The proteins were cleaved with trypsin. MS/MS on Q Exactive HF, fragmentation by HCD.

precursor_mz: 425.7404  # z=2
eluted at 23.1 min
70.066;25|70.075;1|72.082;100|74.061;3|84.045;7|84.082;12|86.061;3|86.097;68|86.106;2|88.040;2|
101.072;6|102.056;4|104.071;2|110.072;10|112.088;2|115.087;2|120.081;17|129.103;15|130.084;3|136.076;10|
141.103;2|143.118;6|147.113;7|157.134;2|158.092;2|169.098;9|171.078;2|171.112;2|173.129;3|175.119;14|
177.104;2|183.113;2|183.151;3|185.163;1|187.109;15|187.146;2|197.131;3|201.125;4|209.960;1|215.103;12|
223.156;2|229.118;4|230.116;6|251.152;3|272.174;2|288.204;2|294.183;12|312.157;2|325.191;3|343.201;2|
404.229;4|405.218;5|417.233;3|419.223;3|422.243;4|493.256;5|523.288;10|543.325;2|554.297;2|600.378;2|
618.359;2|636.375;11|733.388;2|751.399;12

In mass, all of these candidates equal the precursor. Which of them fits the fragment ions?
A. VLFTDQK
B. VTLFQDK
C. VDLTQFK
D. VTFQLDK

C = VDLTQFK.

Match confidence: 0.99
Labelled peaks: Imm-V (72.082); Imm-L/I (86.097); Imm-F (120.081); y_1-H2O+ (129.103); a_2+ (187.109); Imm-K-NH3 (84.082); b_2+ (215.103); y_2+ (294.183); y_6+ (751.399); y_5+ (636.375); y_4+ (523.288); Imm-Q-NH3 (84.045); y_1+ (147.113); Imm-Q (101.072); internal-TQ (230.116); y_3-NH3+ (405.218); y_3+ (422.243); internal-DL-CO (201.125); internal-DL (229.118); y_3-H2O+ (404.229); y_1-NH3+ (130.084); Imm-T (74.061); Imm-D (88.040); internal-LTQ (343.201); y_5-H2O+ (618.359); y_6-H2O+ (733.388)